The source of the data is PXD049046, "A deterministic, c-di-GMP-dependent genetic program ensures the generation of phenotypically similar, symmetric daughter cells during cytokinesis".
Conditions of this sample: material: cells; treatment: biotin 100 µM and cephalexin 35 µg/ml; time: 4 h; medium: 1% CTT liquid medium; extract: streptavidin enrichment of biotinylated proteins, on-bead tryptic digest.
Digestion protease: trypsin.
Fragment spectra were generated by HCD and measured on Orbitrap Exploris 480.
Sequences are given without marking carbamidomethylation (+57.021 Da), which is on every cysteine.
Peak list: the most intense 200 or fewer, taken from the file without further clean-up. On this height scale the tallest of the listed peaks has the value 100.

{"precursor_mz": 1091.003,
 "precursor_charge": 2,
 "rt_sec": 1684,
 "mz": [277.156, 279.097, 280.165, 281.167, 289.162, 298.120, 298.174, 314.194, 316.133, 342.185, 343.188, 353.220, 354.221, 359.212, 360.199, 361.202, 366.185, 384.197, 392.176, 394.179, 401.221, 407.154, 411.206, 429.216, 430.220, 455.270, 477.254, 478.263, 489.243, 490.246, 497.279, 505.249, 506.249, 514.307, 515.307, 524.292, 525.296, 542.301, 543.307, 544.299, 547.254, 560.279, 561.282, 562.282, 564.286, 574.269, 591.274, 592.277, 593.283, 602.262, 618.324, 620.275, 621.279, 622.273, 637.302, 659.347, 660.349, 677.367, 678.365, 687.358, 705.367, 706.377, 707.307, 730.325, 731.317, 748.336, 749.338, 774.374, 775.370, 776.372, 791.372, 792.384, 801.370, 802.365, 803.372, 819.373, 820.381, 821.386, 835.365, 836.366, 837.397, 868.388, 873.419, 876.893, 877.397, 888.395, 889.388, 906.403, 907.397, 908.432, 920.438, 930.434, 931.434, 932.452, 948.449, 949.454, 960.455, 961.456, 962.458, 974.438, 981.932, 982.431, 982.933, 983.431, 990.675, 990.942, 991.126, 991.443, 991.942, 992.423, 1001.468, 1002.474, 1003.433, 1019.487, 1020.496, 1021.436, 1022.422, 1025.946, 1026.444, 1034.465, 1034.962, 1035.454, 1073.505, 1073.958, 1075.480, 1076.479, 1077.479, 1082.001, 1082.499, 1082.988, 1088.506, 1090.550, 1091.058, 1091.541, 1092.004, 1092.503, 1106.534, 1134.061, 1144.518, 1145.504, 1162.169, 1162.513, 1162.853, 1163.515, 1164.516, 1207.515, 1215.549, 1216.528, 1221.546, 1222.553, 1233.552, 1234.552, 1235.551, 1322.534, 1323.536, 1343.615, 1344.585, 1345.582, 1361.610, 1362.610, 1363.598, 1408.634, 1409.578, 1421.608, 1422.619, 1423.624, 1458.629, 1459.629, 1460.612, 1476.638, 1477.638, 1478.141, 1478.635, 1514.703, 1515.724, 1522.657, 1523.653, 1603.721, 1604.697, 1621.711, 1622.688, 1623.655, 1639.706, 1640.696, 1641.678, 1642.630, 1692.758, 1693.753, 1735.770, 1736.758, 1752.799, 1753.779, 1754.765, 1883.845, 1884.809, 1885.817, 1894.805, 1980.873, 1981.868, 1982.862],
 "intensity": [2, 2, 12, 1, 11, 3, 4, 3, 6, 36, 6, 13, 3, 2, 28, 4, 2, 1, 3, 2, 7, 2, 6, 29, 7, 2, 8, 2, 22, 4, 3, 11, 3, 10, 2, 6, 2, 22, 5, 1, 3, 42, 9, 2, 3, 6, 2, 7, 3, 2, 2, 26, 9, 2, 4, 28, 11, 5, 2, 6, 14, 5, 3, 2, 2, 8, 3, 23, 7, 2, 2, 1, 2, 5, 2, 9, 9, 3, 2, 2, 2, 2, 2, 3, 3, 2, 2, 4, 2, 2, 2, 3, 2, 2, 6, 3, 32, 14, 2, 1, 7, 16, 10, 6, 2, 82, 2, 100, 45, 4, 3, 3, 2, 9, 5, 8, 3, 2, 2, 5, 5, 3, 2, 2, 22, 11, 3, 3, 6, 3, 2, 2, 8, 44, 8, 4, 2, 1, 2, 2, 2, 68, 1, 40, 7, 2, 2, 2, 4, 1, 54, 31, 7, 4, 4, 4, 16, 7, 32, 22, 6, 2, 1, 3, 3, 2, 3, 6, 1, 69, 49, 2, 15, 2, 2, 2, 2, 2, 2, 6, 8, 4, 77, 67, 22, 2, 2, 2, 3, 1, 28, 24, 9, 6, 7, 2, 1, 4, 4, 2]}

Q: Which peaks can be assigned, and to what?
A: 991.443 (y17(2+) isotope) | 990.942 (y17(2+)) | 1639.706 (y14) | 1476.638 (y13) | 1162.513 (y10) | 1640.696 (y14 isotope) | 1233.552 (y11) | 1477.638 (y13 isotope) | 991.942 (y17(2+) 2nd isotope) | 560.279 (y5) | 1163.515 (y10 isotope) | 342.185 (PML internal) | 960.455 (y8) | 1361.610 (y12) | 1234.552 (y11 isotope) | 429.216 (b4) | 1752.799 (y15) | 659.347 (y6) | 360.199 (y3) | 620.275 (PMLYD internal) | 774.374 (y7) | 489.243 (y4) | 542.301 (b5) | 1075.480 (y9) | 1362.610 (y12 isotope) | 982.431 (y17-NH3(2+)) | 1344.585 (y12-NH3) | 1478.635 (y13 2nd isotope) | 961.456 (y8 isotope) | 705.367 (b6) | 280.165 (b3-H2O) | 289.162 (y2) | 505.249 (PMLY internal) | 1076.479 (y9 isotope) | 660.349 (y6 isotope) | 982.933 (y17-NH3(2+) isotope) | 514.307 (a5) | 1019.487 (b9) | 561.282 (y5 isotope) | 621.279 (PMLYD internal isotope) | 748.336 (PMLYDQ internal) | 1345.582 (y12-NH3 isotope) | 401.221 (a4) | 1235.551 (y11 2nd isotope) | 775.370 (y7 isotope) | 981.932 (y17-H2O(2+)) | 430.220 (b4 isotope) | 1164.516 (y10 2nd isotope) | 948.449 (b8) | 316.133 (SPM internal) | 1621.711 (b14) | 1082.499 (p-H2O(2+) isotope) | 983.431 (y17-NH3(2+) 2nd isotope) | 343.188 (PML internal isotope) | 524.292 (b5-H2O) | 1459.629 (y13-H2O isotope) | 411.206 (b4-H2O) | 687.358 (b6-H2O) | 1034.962 (y18(2+) isotope) | 1034.465 (y18(2+)) | 543.307 (b5 isotope) | 677.367 (a6) | 1020.496 (b9 isotope) | 1221.546 (b11) | 1981.868 (y17 isotope) | 490.246 (y4 isotope) | 298.174 (b3) | 361.202 (y3 isotope) | 1980.873 (y17) | 949.454 (b8 isotope) | 1458.629 (y13-H2O) | 876.893 (y15(2+)) | 1082.001 (p-H2O(2+)) | 930.434 (b8-H2O) | 506.249 (PMLY internal isotope) | 1035.454 (y18(2+) 2nd isotope) | 1001.468 (b9-H2O) | 749.338 (PMLYDQ internal isotope) | 1002.474 (b9-H2O isotope) | 298.120 (SPM-H2O internal) | 877.397 (y15(2+) isotope) | 1735.770 (y15-NH3) | 1077.479 (y9 2nd isotope) | 962.458 (y8 2nd isotope) | 931.434 (b8-H2O isotope) | 1522.657 (b13) | 1604.697 (b14-NH3) | 1692.758 (b15) | 1523.653 (b13 isotope) | 515.307 (a5 isotope) | 776.372 (y7 2nd isotope) | 1215.549 (y11-H2O) | 1025.946 (y18-NH3(2+)) | 562.282 (y5 2nd isotope) | 1693.753 (b15 isotope) | 678.365 (a6 isotope) | 1216.528 (y11-NH3) | 1088.506 (b10-H2O) | 1982.862 (y17 2nd isotope) | 407.154 (YDQ internal) | 1026.444 (y18-NH3(2+) isotope) | 277.156 (LY internal) | 868.388 (y15-NH3(2+)) | 1603.721 (b14-H2O) | 525.296 (b5-H2O isotope) | 279.097 (YD internal) | 281.167 (b3-H2O isotope) | 1222.553 (b11 isotope)

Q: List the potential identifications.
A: LSPMLYDQASDWDVAEANR
Assignment confidence: almost certain, 99%

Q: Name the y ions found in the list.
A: y2, y3, y4, y5, y6, y7, y8, y9, y10, y11, y12, y13, y14, y15, y17 and y18.

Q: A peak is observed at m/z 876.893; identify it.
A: Ion y15(2+) is the peak at m/z 876.893: the last 15 residues (LYDQASDWDVAEANR), charge 2+.

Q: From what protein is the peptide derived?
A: Oxidoreductase, aldo/keto reductase family (MXAN_4003, Q1D590), residues 240 to 258.

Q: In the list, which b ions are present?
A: b3, b4, b5, b6, b8, b9, b11, b13, b14 and b15.